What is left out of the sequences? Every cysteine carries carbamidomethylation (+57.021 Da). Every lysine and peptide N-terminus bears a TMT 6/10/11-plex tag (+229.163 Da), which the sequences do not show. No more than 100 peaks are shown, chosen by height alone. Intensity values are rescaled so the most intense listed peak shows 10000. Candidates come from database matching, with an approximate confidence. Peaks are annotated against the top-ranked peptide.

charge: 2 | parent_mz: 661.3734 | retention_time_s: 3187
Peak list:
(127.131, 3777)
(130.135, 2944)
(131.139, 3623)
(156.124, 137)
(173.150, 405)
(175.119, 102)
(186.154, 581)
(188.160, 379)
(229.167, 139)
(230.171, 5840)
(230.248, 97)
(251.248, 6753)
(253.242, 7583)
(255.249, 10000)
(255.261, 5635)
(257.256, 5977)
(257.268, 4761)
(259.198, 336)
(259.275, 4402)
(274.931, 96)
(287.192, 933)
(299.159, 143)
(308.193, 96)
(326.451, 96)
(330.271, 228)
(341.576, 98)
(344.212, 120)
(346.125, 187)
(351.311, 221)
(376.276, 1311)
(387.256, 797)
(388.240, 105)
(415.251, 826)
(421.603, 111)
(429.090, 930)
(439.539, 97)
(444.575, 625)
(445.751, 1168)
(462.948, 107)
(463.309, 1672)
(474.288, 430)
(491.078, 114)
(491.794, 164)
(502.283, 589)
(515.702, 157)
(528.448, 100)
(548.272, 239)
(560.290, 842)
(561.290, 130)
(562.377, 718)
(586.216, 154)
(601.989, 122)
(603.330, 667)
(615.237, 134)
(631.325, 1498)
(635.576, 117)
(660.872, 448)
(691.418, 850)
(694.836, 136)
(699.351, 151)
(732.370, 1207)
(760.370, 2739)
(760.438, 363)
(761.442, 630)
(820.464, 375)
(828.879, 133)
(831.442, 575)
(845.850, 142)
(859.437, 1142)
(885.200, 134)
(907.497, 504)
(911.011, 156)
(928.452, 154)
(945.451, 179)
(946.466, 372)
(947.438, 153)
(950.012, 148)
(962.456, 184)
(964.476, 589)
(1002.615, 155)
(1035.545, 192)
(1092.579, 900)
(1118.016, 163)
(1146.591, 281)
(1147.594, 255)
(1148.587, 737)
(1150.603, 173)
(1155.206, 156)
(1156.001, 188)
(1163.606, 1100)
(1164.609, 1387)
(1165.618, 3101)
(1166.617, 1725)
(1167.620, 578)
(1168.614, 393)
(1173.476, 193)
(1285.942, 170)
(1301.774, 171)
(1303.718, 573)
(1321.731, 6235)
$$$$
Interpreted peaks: 376.276 y(1) +K, 463.309 y(2) +S, 562.377 y(3) +V, 691.418 y(4) +E, 820.464 y(5) +E, 907.497 y(6) +S, 1035.545 y(7) +Q, 287.192 b(1) +G, 415.251 b(2) +Q, 502.283 b(3) +S, 631.325 b(4) +E, 760.370 b(5) +E, 859.437 b(6) +V, 946.466 b(7) +S, 928.452 b(7)-H2O, 259.198 a(1), 387.256 a(2), 474.288 a(3), 603.330 a(4), 732.370 a(5), 831.442 a(6), 1321.731 precursor, 230.171 cleaved tag, 127.131 tag reporter, 130.135 tag reporter, 131.139 tag reporter
Best match: GQSEEVSK
Certainty: 99%
Elemental formula: C50[13C]8H98N12[15N]2O20
Intensity explained: 37%

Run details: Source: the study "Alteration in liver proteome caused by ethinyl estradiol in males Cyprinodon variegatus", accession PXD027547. The sample was prepared from Cyprinodon variegatus. Experimental condition: run type: fraction series; material: liver; sex: male; TMT mix: 5 ethinyl estradiol 100 ng/L pools and 5 solvent control (DMSO) pools; time: 7 days exposure. Enzyme used for proteolysis: trypsin. Instrument used: LTQ Orbitrap Elite.